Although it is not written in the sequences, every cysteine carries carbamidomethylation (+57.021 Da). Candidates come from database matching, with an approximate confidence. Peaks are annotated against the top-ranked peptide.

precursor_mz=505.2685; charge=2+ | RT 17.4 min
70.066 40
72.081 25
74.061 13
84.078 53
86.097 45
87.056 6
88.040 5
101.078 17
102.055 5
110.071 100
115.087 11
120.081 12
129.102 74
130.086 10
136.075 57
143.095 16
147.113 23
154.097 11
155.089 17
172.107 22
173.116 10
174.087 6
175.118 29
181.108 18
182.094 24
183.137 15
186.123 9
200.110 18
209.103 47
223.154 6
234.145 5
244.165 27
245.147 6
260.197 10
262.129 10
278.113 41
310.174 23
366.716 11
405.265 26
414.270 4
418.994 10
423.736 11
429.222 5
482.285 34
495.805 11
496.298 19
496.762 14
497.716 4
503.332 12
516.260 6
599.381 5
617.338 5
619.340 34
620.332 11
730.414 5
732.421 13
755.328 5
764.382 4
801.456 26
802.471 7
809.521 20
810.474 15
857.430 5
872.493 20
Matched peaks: 175.118 = y1 | 482.285 = y4 | 619.340 = y5 | 310.174 = y5++ | 732.421 = y6 | 366.716 = y6++ | 423.736 = y7++ | 278.113 = b2 | 86.097 = imm L/I | 87.056 = imm N | 110.071 = imm H | 136.075 = imm Y
Peptide candidates:
1) YNLHGHIR (0.98)
Mass error: -2.9 ppm | Share of listed intensity explained: 33% | Residues whose order the peaks leave open: G5-I7
Probably mixed in: HAAINVAGTR/2 at m/z 505.28, with 209.103 = b2 | 617.338 = y6 | 730.414 = y7 | 801.456 = y8 | 872.493 = y9

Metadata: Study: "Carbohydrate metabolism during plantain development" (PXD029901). Taxonomy: Musa AAB Group. Fruit pulp proteomes of two plantain banana cultivars were followed from bunch emergence to maturity to study starch and sugar synthesis and breakdown. Five plants per cultivar were sampled repeatedly, one fruit per plant, at successive weeks after bunch emergence (6 to 12 weeks analysed by proteomics), combined with metabolite quantification and flux modelling. Conditions of this sample: material: fruit pulp; extract: phenol extraction, ammonium acetate precipitation, tryptic digest. The proteins underwent trypsin digestion. The spectra were recorded on Q Exactive.